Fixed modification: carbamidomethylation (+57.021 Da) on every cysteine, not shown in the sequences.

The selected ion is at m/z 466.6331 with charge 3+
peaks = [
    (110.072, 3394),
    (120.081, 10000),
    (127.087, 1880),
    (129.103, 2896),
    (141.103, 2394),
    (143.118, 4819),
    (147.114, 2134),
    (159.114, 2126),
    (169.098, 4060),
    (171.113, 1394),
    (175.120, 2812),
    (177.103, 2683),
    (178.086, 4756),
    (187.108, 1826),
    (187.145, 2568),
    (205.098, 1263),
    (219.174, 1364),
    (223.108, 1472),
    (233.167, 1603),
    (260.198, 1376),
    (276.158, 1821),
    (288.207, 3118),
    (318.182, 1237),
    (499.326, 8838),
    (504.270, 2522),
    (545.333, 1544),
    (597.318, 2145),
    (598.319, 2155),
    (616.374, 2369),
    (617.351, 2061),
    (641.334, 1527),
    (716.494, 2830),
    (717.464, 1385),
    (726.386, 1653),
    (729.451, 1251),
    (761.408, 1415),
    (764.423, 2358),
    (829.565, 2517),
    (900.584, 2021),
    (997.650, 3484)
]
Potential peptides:
  VSTLPAITLKLGGK (prob. 90%)
Modifications: none
Monoisotopic mass: 1396.8654 Da
Precursor mass error: +8.7 ppm
Share of listed intensity explained: 28%
Bonds covered: 5 of 13
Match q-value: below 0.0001
Taxon: Homo sapiens
Order not fixed by the main ion series: V1-S2, T3-L4, I7-G13
Labelled peaks: 147.114 (y1); 829.565 (y8); 900.584 (y9); 997.650 (y10); 499.326 (y10(2+)); 187.108 (b2); 129.103 (y1-18); 169.098 (b2-18); 159.114 (a2)

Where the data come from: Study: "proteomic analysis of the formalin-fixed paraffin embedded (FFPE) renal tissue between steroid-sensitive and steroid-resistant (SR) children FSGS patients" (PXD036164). Organism of origin: Homo sapiens. The peptides come from proteins digested with trypsin. Which instrument and fragmentation? Q Exactive HF and HCD.